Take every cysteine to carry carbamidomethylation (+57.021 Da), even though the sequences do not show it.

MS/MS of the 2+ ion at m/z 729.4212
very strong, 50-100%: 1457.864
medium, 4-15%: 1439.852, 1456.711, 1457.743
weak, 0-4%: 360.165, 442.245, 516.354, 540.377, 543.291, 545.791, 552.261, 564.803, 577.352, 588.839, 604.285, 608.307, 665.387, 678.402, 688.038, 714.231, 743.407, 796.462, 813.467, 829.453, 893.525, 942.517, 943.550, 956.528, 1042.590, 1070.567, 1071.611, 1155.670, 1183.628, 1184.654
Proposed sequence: RFPIGLEEQIKK
Confidence: good, 90%
PTMs: none
Chemical formula: C67H112N18O18
Error: -8.5 ppm
Matched intensity: 64%
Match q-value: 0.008
Precursor neutral mass: 1456.828 Da
Order not fixed by the main ion series: R1-E7, I10-K12
Assigned peaks:
516.354 → y4
813.467 → b7
942.517 → b8
1070.567 → b9
1457.864 → precursor

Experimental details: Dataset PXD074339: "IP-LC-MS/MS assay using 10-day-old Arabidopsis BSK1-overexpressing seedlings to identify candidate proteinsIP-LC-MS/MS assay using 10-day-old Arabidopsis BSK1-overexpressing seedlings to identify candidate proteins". The analysed material came from Arabidopsis thaliana. The sample: material: seedlings; time: 10 days; extract: anti-GFP immunoprecipitation. Protein digestion was performed with trypsin. These are CID spectra acquired on timsTOF Pro.